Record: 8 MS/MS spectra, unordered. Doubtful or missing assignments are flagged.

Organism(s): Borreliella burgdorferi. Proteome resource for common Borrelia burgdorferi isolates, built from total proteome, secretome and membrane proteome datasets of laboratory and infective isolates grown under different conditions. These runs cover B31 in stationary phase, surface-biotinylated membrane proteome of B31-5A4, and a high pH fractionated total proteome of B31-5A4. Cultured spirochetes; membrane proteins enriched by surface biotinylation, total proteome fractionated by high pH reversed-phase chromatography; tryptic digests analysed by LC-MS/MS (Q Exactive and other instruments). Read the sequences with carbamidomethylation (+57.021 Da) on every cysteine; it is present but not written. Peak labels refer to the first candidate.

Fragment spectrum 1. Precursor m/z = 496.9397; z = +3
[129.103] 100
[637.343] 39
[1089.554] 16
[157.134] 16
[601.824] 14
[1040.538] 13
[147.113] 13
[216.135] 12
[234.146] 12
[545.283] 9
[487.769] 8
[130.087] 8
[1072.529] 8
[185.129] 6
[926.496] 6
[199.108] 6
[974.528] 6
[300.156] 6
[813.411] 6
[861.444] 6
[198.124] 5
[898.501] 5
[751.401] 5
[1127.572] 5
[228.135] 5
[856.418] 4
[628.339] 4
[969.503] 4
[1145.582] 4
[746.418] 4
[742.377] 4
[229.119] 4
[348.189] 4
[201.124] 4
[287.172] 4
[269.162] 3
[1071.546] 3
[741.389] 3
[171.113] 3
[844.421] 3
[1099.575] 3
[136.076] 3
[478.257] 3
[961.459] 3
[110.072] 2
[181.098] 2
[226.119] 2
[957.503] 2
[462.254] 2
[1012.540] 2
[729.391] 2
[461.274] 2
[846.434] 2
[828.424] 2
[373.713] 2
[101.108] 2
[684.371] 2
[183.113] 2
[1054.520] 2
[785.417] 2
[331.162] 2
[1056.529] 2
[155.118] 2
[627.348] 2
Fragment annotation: no assignments
Proposed peptide: unknown

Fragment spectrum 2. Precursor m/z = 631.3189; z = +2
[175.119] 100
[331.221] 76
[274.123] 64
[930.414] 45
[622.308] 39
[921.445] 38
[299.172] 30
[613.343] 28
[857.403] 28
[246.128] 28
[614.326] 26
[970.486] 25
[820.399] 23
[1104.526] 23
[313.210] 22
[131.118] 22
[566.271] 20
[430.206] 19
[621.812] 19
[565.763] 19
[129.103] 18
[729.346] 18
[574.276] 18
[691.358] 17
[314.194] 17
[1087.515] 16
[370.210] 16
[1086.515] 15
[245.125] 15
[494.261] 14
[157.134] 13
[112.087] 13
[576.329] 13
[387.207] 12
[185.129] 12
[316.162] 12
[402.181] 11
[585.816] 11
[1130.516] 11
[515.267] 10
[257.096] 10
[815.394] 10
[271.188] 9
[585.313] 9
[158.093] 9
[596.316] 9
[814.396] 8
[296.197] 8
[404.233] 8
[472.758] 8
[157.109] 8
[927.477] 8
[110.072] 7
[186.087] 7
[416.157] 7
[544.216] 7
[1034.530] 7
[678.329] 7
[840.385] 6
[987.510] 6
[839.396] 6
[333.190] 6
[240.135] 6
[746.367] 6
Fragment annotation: 175.119 is y_1 +R | 331.221 is y_2 +R | 746.367 is y_5 +YHD | 987.510 is y_7 +IQ | 494.261 is y_7²⁺ | 574.276 is y_8²⁺ +C | 274.123 is b_2 +IC | 387.207 is b_3 +I | 515.267 is b_4 +Q | 678.329 is b_5 +Y | 815.394 is b_6 +H | 930.414 is b_7 +D | 1086.515 is b_8 +R | 157.109 is y_1-H2O | 158.093 is y_1-NH3 | 313.210 is y_2-H2O | 314.194 is y_2-NH3 | 729.346 is y_5-NH3 | 857.403 is y_6-NH3 | 970.486 is y_7-NH3 | 1130.516 is y_8-NH3 | 565.763 is y_8-NH3²⁺ | 246.128 is a_2 | 621.812 is precursor-H2O²⁺ | 622.308 is precursor-NH3²⁺ | 402.181 is internal-CIQ | 416.157 is internal-YHD | 544.216 is internal-QYHD | 110.072 is Imm-H | 112.087 is Imm-R-NH3 | 566.271 is y_8-NH3²⁺ M+1 | 1087.515 is b_8 M+1
Proposed peptide: ICIQYHDRR selected as M+1
ID confidence: 0.99
Mods: only the fixed ones
Chemical formula: C53H85N19O15S
Calculated monoisotopic mass: 1259.6193 Da

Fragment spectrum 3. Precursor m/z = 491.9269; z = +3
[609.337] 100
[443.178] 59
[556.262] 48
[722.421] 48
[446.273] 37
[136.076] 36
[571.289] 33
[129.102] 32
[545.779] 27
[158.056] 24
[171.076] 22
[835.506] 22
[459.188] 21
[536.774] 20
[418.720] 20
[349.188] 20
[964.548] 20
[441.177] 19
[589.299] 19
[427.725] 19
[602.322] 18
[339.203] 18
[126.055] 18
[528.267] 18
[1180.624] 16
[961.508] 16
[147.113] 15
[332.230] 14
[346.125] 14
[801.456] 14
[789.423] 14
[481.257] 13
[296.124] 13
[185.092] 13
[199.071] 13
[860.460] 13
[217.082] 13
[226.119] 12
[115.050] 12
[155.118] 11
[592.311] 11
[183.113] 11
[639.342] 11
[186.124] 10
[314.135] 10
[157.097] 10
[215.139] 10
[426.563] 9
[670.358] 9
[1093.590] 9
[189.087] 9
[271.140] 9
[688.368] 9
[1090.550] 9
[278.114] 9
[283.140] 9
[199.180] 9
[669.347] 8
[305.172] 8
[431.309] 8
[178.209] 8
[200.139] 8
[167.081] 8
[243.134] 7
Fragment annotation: no assignments
Proposed peptide: no reliable match

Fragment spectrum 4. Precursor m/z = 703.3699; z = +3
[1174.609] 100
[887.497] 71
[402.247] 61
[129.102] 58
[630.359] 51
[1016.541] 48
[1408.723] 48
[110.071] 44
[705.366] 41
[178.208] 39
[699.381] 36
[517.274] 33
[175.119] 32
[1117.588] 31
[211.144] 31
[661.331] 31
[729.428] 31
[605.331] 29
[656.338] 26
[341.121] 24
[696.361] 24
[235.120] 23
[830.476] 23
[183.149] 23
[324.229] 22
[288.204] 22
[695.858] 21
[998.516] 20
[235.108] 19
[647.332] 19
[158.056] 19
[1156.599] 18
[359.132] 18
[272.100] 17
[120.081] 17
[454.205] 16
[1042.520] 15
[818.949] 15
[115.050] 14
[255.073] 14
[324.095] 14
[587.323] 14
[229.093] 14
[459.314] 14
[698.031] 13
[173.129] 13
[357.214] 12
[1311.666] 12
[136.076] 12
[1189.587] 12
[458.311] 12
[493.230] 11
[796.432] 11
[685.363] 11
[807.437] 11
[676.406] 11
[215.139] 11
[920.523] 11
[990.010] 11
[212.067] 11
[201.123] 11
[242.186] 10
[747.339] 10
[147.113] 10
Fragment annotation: no assignments
Proposed peptide: not identified

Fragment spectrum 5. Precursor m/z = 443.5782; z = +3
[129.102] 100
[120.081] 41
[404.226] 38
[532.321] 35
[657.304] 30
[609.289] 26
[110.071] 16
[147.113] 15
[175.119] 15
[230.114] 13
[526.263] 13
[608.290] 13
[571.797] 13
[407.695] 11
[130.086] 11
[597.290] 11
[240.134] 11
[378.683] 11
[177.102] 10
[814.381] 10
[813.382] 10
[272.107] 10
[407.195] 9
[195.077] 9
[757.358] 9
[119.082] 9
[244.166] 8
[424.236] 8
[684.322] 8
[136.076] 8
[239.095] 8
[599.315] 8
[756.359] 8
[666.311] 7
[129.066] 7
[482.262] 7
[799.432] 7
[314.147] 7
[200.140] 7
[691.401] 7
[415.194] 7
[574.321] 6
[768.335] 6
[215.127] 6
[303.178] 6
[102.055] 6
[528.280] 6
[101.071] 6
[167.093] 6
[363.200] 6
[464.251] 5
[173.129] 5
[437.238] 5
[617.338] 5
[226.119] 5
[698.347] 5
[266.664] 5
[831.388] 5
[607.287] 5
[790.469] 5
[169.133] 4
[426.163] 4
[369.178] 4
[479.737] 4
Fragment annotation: 175.119 is y_1 +R | 303.178 is y_2 +Q | 404.226 is y_3 +T | 532.321 is y_4 +K | 266.664 is y_4²⁺ | 424.236 is y_7²⁺ +DSI | 369.178 is b_3 +[Glu->pyro-Glu]-EEK | 482.262 is b_4 +I | 597.290 is b_5 +D | 684.322 is b_6 +S | 464.251 is b_4-H2O | 666.311 is b_6-H2O | 101.071 is Imm-Q | 102.055 is Imm-E
Proposed peptide: [Glu->pyro-Glu]-EEKIDSIKTQR
ID confidence: 0.99
Mods: cyclisation to pyroglutamate on the N-terminus
Chemical formula: C56H97N17O20
Calculated monoisotopic mass: 1327.7096 Da

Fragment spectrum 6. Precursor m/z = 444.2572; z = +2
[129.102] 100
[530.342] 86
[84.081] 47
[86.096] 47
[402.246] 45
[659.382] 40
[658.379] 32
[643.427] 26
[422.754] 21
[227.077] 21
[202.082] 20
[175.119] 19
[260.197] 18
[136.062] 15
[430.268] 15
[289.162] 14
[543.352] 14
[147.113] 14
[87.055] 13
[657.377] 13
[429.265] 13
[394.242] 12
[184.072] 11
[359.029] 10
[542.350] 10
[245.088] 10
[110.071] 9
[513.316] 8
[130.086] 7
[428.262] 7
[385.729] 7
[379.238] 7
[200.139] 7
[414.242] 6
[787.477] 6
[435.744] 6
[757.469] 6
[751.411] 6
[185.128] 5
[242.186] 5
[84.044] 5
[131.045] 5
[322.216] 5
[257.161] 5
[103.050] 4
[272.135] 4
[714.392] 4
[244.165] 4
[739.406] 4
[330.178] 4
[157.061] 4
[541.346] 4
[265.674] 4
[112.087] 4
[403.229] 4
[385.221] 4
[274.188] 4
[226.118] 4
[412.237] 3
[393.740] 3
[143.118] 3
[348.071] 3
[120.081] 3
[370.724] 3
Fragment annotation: 175.119 is y_1 +R | 289.162 is y_2 +N | 402.246 is y_3 +I | 530.342 is y_4 +K | 265.674 is y_4²⁺ | 643.427 is y_5 +I | 322.216 is y_5²⁺ | 757.469 is y_6 +N | 379.238 is y_6²⁺ | 272.135 is y_2-NH3 | 385.221 is y_3-NH3 | 513.316 is y_4-NH3 | 257.161 is y_4-NH3²⁺ | 370.724 is y_6-NH3²⁺ | 84.081 is Imm-K-NH3 | 86.096 is Imm-L/I | 87.055 is Imm-N | 112.087 is Imm-R-NH3
Proposed peptide: [Acetyl]-SNIKINR selected as M+1
ID confidence: 0.85
Mods: acetylation on the N-terminus
Chemical formula: C37H67N13O12
Calculated monoisotopic mass: 885.5032 Da

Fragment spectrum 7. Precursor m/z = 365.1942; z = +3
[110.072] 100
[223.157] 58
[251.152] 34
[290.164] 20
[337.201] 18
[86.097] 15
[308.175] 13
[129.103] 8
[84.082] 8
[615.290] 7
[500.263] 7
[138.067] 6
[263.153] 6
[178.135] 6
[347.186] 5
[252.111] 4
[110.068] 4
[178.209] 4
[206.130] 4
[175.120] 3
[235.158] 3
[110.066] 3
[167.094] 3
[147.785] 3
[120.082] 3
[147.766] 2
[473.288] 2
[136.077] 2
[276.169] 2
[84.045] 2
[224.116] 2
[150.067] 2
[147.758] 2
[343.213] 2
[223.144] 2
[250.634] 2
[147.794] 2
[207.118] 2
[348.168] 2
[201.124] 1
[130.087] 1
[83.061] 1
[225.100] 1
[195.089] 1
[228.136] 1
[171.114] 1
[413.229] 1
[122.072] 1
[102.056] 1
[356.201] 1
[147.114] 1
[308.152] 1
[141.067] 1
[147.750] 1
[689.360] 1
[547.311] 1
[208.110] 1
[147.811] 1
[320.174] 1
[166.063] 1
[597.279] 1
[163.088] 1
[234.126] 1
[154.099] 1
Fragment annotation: no assignments
Proposed peptide: no reliable match

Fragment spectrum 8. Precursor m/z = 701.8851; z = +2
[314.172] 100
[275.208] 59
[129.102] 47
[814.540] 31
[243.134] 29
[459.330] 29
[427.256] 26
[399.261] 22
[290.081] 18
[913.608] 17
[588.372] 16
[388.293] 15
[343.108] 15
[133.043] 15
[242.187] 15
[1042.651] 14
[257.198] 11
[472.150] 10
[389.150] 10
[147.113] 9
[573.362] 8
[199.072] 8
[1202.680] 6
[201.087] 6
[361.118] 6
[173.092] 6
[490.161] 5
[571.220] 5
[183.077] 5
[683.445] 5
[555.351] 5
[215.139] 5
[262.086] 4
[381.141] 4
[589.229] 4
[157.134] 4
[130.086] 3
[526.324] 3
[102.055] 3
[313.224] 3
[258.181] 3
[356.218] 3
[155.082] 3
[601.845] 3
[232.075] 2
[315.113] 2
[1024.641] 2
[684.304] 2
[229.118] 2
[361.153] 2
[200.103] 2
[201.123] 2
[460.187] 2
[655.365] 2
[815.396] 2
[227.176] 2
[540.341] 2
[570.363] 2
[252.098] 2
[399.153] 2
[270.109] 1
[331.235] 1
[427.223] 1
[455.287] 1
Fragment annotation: 147.113 is y_1 +K | 275.208 is y_2 +K | 388.293 is y_3 +I | 459.330 is y_4 +A | 588.372 is y_5 +E | 814.540 is y_7 +II | 913.608 is y_8 +V | 1042.651 is y_9 +E | 1202.680 is y_10 +C | 601.845 is y_10²⁺ | 201.087 is b_2 +EA | 361.118 is b_3 +C | 490.161 is b_4 +E | 589.229 is b_5 +V | 815.396 is b_7 +II | 129.102 is y_1-H2O | 130.086 is y_1-NH3 | 257.198 is y_2-H2O | 258.181 is y_2-NH3 | 570.363 is y_5-H2O | 683.445 is y_6-H2O | 399.261 is y_7-NH3²⁺ | 1024.641 is y_9-H2O | 183.077 is b_2-H2O | 343.108 is b_3-H2O | 472.150 is b_4-H2O | 571.220 is b_5-H2O | 684.304 is b_6-H2O | 102.055 is a_1 | 173.092 is a_2 | 201.123 is internal-EV-CO | 215.139 is internal-IE-CO | 227.176 is internal-II | 229.118 is internal-EV | 232.075 is internal-AC | 242.187 is internal-IK | 243.134 is internal-IE | 262.086 is internal-CE-CO | 290.081 is internal-CE | 313.224 is internal-AIK | 314.172 is internal-IEA | 356.218 is internal-IIE | 389.150 is internal-CEV | 427.256 is internal-IIEA | 455.287 is internal-EVII | 460.187 is internal-ACEV | 133.043 is Imm-C(cam)
Proposed peptide: EACEVIIEAIKK
ID confidence: 0.99
Mods: only the fixed ones
Chemical formula: C61H107N15O20S
Calculated monoisotopic mass: 1401.7538 Da